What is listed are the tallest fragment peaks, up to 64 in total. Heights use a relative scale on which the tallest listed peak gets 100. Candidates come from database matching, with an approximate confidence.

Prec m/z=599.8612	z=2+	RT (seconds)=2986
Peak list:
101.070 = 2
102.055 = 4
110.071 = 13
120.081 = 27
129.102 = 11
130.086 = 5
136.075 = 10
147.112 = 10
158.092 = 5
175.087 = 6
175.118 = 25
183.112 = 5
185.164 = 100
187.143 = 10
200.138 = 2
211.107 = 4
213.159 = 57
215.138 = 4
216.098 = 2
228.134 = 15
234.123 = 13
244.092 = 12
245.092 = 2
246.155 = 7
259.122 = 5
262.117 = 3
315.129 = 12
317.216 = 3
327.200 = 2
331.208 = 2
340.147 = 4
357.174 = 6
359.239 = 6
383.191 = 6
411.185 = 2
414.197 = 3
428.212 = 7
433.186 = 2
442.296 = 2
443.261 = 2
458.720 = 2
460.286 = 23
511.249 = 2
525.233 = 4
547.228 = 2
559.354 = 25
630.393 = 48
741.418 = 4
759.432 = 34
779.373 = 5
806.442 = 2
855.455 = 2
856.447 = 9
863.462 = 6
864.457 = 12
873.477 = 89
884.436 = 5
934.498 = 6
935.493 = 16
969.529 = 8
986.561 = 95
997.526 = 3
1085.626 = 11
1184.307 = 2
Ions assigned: y1 +R = 175.118 | y2 +A = 246.155 | y3 +I = 359.239 | y4 +T = 460.286 | y5 +V = 559.354 | y6 +A = 630.393 | y7 +E = 759.432 | y8 +N = 873.477 | y9 +I = 986.561 | y10 +V = 1085.626 | b2 +IV = 213.159 | y1-NH3 = 158.092 | y4-NH3 = 443.261 | y7-H2O = 741.418 | y8-NH3 = 856.447 | y9-NH3 = 969.529 | a2 = 185.164 | internal TI-CO = 187.143 | internal IN-CO = 200.138 | internal TI = 215.138 | internal NE-CO = 216.098 | internal IN = 228.134 | internal NE = 244.092 | internal NEA = 315.129 | internal VIN = 327.200 | internal INE = 357.174 | internal NEAV = 414.197 | internal INEA = 428.212 | imm(E) = 102.055
Ranking:
1. IVINEAVTIAR | 99%
Calculated monoisotopic mass: 1197.7081 Da
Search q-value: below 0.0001

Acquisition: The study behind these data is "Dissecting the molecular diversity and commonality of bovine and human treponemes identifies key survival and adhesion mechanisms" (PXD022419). Recorded for this sample: material: cell pellet. Digested with trypsin. The measurements were made on Q Exactive.